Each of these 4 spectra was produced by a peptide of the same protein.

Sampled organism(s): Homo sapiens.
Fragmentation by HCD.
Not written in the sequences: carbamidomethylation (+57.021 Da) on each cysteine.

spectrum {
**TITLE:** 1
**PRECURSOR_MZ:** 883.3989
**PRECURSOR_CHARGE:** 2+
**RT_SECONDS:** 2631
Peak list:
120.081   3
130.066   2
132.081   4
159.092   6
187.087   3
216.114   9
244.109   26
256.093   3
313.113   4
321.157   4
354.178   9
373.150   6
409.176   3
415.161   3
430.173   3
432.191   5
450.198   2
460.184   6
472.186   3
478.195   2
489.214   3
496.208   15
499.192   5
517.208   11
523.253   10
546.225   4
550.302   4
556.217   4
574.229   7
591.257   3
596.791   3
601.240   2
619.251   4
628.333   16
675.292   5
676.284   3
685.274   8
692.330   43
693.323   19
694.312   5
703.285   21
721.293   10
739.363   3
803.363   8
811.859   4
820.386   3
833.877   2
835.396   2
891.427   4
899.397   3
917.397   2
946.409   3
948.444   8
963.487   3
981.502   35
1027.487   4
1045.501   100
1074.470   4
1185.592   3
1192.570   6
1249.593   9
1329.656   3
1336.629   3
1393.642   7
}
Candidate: GWEGSGFPGAQPVSM(ox)DK
Conf.: 99%
Not ruled out: none
Ions assigned:
| m/z | ion |
|---|---|
| 409.18 | y3 +M(ox)DK |
| 496.21 | y4 +S |
| 692.33 | y6 +PV |
| 820.39 | y7 +Q |
| 891.43 | y8 +A |
| 948.44 | y9 +G |
| 1045.50 | y10 +P |
| 523.25 | y10(2+) |
| 1192.57 | y11 +F |
| 596.79 | y11(2+) |
| 1249.59 | y12 +G |
| 1336.63 | y13 +S |
| 1393.64 | y14 +G |
| 244.11 | b2 +GW |
| 373.15 | b3 +E |
| 430.17 | b4 +G |
| 517.21 | b5 +S |
| 574.23 | b6 +G |
| 721.29 | b7 +F |
| 946.41 | b10 +PGA |
| 1074.47 | b11 +Q |
| 478.20 | y4-H2O |
| 628.33 | y6-CH4SO |
| 803.36 | y7-NH3 |
| 981.50 | y10-CH4SO |
| 1027.49 | y10-H2O |
| 1185.59 | y12-CH4SO |
| 499.19 | b5-H2O |
| 556.22 | b6-H2O |
| 703.29 | b7-H2O |
| 216.11 | a2 |
| 489.21 | a5 |
| 354.18 | int PGAQ |
| 460.18 | int WEGS |
| 546.23 | int PVSM(ox)D |
| 550.30 | int PGAQPV |
| 120.08 | F immonium |
| 159.09 | W immonium |

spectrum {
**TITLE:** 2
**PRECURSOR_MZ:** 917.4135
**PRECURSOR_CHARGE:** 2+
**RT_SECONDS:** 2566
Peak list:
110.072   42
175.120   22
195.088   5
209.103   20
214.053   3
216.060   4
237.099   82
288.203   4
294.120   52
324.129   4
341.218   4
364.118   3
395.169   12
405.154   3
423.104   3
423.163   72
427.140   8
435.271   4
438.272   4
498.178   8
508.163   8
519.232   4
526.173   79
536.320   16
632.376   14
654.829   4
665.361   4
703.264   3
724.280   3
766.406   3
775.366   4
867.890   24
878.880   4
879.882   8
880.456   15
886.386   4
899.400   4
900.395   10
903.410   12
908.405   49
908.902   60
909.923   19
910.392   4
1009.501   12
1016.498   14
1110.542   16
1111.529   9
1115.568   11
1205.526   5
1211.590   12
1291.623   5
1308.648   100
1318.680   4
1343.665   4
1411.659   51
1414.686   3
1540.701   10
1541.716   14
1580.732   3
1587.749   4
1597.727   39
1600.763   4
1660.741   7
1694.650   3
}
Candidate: (ac)-HGECPTTENTETFIR
Conf.: 99%
Not ruled out: none
Ions assigned:
| m/z | ion |
|---|---|
| 175.12 | y1 +R |
| 288.20 | y2 +I |
| 435.27 | y3 +F |
| 536.32 | y4 +T |
| 665.36 | y5 +E |
| 766.41 | y6 +T |
| 880.46 | y7 +N |
| 1009.50 | y8 +E |
| 1110.54 | y9 +T |
| 1211.59 | y10 +T |
| 1308.65 | y11 +P |
| 654.83 | y11(2+) |
| 1597.73 | y13 +EC |
| 237.10 | b2 +(ac)-HG |
| 526.17 | b4 +EC |
| 724.28 | b6 +PT |
| 1291.62 | y11-NH3 |
| 508.16 | b4-H2O |
| 209.10 | a2 |
| 498.18 | a4 |
| 908.41 | p-H2O(2+) |
| 908.90 | p-NH3(2+) |
| 110.07 | H immonium |

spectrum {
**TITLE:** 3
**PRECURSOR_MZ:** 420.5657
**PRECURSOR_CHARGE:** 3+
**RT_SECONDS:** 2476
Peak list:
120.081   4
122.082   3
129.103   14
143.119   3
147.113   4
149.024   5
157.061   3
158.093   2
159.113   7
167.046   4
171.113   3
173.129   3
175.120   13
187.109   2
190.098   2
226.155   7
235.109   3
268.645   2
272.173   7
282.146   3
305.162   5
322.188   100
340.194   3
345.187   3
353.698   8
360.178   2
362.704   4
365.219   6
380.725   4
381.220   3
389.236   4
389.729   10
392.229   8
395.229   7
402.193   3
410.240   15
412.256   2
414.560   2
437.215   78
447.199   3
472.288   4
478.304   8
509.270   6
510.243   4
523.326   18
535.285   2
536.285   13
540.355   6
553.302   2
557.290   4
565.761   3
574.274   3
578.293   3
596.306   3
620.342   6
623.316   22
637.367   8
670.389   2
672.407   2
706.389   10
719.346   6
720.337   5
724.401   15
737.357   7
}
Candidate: KPPSLNSVDFR
Conf.: 99%
Not ruled out: none
Ions assigned:
| m/z | ion |
|---|---|
| 175.12 | y1 +R |
| 322.19 | y2 +F |
| 437.22 | y3 +D |
| 536.29 | y4 +V |
| 268.65 | y4(2+) |
| 623.32 | y5 +S |
| 737.36 | y6 +N |
| 226.16 | b2 +KP |
| 410.24 | b4 +PS |
| 523.33 | b5 +L |
| 637.37 | b6 +N |
| 724.40 | b7 +S |
| 362.70 | b7(2+) |
| 158.09 | y1-NH3 |
| 305.16 | y2-NH3 |
| 719.35 | y6-H2O |
| 720.34 | y6-NH3 |
| 360.18 | y6-H2O(2+) |
| 557.29 | y10-H2O(2+) |
| 392.23 | b4-H2O |
| 620.34 | b6-NH3 |
| 706.39 | b7-H2O |
| 353.70 | b7-H2O(2+) |
| 414.56 | p-H2O(3+) |
| 159.11 | int SV-CO |
| 187.11 | int SV |
| 282.15 | int PPS |
| 395.23 | int PPSL |
| 509.27 | int PPSLN |
| 596.31 | int PPSLNS |
| 120.08 | F immonium |

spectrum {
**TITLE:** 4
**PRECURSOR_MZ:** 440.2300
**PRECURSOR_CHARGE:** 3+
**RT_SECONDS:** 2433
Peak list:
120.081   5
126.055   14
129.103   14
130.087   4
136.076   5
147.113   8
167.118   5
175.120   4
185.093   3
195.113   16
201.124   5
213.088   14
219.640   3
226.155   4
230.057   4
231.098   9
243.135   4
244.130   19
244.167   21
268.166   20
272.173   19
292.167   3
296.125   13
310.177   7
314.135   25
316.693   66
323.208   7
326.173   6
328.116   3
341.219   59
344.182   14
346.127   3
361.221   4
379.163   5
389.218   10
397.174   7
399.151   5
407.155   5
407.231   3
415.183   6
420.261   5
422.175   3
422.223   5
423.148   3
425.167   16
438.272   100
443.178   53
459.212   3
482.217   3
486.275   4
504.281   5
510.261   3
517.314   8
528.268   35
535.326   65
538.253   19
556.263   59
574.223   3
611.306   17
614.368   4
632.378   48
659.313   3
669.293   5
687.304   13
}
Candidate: PDTELMPPPPPK
Conf.: 99%
Not ruled out: none
Ions assigned:
| m/z | ion |
|---|---|
| 147.11 | y1 +K |
| 244.17 | y2 +P |
| 341.22 | y3 +P |
| 438.27 | y4 +P |
| 219.64 | y4(2+) |
| 535.33 | y5 +P |
| 268.17 | y5(2+) |
| 632.38 | y6 +P |
| 316.69 | y6(2+) |
| 213.09 | b2 +PD |
| 314.14 | b3 +T |
| 443.18 | b4 +E |
| 556.26 | b5 +L |
| 687.30 | b6 +M |
| 129.10 | y1-H2O |
| 130.09 | y1-NH3 |
| 226.16 | y2-H2O |
| 323.21 | y3-H2O |
| 420.26 | y4-H2O |
| 296.13 | b3-H2O |
| 425.17 | b4-H2O |
| 538.25 | b5-H2O |
| 669.29 | b6-H2O |
| 185.09 | a2 |
| 415.18 | a4 |
| 528.27 | a5 |
| 659.31 | a6 |
| 167.12 | int PP-CO |
| 195.11 | int PP |
| 231.10 | int TE |
| 243.14 | int EL |
| 292.17 | int PPP |
| 326.17 | int TEL-H2O |
| 328.12 | int DTE-H2O |
| 344.18 | int TEL |
| 346.13 | int DTE |
| 389.22 | int PPPP |
| 459.21 | int DTEL |
| 486.28 | int PPPPP |

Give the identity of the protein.
mRNA-capping enzyme (RNGTT, O60942).

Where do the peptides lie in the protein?
HGECPTTENTETFIR (94-108), GWEGSGFPGAQPVSMDK (262-278), KPPSLNSVDFR (460-470), PDTELMPPPPPK (580-591).

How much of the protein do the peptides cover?
55/597 residues (9%).